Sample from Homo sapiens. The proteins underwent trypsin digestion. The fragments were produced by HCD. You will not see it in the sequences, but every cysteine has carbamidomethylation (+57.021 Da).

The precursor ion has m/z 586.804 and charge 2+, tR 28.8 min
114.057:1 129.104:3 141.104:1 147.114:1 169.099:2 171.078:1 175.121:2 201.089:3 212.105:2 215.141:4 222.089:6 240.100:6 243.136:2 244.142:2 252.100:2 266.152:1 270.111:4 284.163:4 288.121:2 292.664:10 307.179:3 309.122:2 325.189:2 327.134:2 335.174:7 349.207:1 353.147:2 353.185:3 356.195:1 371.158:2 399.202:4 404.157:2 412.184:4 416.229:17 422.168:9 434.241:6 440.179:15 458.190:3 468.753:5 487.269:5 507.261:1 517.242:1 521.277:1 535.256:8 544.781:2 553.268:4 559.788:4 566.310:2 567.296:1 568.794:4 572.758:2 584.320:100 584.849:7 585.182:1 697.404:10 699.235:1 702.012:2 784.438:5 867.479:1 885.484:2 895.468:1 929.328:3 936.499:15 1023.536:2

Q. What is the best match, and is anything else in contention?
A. [Acetyl]-ASSTSLPAPGSR
ID confidence: 0.99
Other contenders: -

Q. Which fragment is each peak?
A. 175.121 (y1), 416.229 (y4), 487.269 (y5), 584.320 (y6), 292.664 (y6²⁺), 697.404 (y7), 349.207 (y7²⁺), 784.438 (y8), 885.484 (y9), 114.057 (b1), 201.089 (b2), 288.121 (b3), 244.142 (y2-H2O), 399.202 (y4-NH3), 566.310 (y6-H2O), 567.296 (y6-NH3), 867.479 (y9-H2O), 434.241 (y9-H2O²⁺), 521.277 (y11-H2O²⁺), 270.111 (b3-H2O), 371.158 (b4-H2O), 458.190 (b5-H2O), 141.104 (int. PA-CO), 169.099 (int. PA), 266.152 (int. PAP)

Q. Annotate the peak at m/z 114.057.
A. The ion observed at m/z 114.057 is b1. It represents the first residue (A), charge 1+.

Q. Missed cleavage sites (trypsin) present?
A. None present.

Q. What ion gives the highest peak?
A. Assignment for m/z 584.320: y6, i.e. the last 6 residues (PAPGSR), charge 1+.